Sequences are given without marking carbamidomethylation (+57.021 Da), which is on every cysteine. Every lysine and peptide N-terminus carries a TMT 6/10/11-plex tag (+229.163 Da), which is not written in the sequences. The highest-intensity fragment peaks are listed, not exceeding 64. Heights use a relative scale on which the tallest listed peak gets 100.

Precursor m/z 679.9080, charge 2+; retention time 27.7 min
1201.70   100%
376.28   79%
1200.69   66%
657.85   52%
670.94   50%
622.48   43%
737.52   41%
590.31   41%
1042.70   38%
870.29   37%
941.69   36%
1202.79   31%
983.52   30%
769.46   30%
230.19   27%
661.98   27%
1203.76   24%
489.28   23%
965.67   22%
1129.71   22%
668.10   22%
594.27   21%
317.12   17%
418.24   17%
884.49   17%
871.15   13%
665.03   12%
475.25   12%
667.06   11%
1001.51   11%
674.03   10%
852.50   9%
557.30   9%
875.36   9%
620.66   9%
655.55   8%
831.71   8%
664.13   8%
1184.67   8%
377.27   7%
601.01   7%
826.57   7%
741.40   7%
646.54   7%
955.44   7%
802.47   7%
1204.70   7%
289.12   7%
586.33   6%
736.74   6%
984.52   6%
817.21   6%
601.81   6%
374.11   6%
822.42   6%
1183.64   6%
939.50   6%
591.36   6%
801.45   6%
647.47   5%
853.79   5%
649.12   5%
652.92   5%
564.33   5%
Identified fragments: 376.28 y1 +K, 489.28 y2 +I, 590.31 y3 +T, 737.52 y4 +F, 884.49 y5 +F, 941.69 y6 +G, 1042.70 y7 +T, 317.12 b1 +S, 418.24 b2 +T, 475.25 b3 +G, 622.48 b4 +F, 769.46 b5 +F, 870.29 b6 +T, 983.52 b7 +I, 852.50 b6-H2O, 965.67 b7-H2O, 289.12 a1, 594.27 a4, 741.40 a5, 955.44 a7, 670.94 precursor-H2O²⁺, 377.27 y1+i, 591.36 y3+i, 871.15 b6+i, 984.52 b7+i
Best hit: STGFFTIK (confidence 99%)
Molecular formula: C59[13C]8H105N11[15N]2O16; Calculated mass: 1357.8011 Da; Mass error: +0.2 ppm; Bonds covered: 7 of 7; Source protein: Fanconi anemia group B protein (FANCB, Q8NB91); Taxon: Homo sapiens; Measured neutral mass: 1357.801 Da; Residues whose order the peaks leave open: none

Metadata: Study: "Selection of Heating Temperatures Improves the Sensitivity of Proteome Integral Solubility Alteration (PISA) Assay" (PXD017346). Origin (species): Homo sapiens. Experimental condition: material: cell line lysate. Proteolysis was carried out with trypsin. Fragmentation by CID; spectra measured on Orbitrap Fusion. Fragment masses are of low resolution, good to about 0.5 m/z.